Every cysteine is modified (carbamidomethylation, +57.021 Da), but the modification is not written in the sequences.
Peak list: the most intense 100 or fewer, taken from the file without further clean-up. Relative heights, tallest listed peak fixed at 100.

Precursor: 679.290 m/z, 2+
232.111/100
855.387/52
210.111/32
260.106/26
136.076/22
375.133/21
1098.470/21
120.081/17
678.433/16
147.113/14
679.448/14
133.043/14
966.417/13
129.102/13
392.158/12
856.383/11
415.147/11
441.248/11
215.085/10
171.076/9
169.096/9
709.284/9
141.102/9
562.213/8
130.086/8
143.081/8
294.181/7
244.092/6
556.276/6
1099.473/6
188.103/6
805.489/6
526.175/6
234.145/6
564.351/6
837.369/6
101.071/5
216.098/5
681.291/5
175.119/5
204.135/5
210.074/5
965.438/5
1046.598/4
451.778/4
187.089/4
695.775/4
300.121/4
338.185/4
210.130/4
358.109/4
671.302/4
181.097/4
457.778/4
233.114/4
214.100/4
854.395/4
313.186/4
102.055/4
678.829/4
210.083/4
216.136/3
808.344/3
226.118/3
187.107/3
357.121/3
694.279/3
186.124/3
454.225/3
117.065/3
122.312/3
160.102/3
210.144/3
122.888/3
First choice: CVDQPSN(+0.98)DFFK 99%
Chemical formula: C59H84N14O21S; Monoisotopic mass: 1356.5656 Da; Bonds covered: 8 of 10; Neutral mass: 1356.565 Da; Stretches of unproven order: C1-V2, P5-S6
Identified fragments:
ion	m/z
imm. Q	101.07
imm. F	120.08
y1-18	129.10
y1-17	130.09
a1	133.04
y1	147.11
int. DQ-28	216.10
int. QP	226.12
a2	232.11
a2+i	233.11
int. DQ	244.09
b2	260.11
y2	294.18
int. PSN(+0.98)	300.12
b3-18	357.12
b3	375.13
int. PSN(+0.98)D	415.15
y3	441.25
y4	556.28
int. PSN(+0.98)DF	562.21
y5	671.30
int. PSN(+0.98)DFF	709.28
y7-18	837.37
y7	855.39
y7+i	856.38
y8-18	965.44
y8-17	966.42
y9	1098.47
y9+i	1099.47

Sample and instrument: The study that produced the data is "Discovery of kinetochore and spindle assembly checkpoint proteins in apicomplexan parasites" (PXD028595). The sample under study is from Plasmodium berghei anka. The study seeks kinetochore and spindle assembly checkpoint proteins in apicomplexan parasites, which lack most canonical kinetochore components. Tagged candidate proteins in Plasmodium berghei were immunoprecipitated and their interacting partners identified by LC-MS/MS, leading to nine new apicomplexan kinetochore proteins. Sample details: strain: ANKA; extract: immunoprecipitation (on-bead digest). The measurements were made on Q Exactive HF.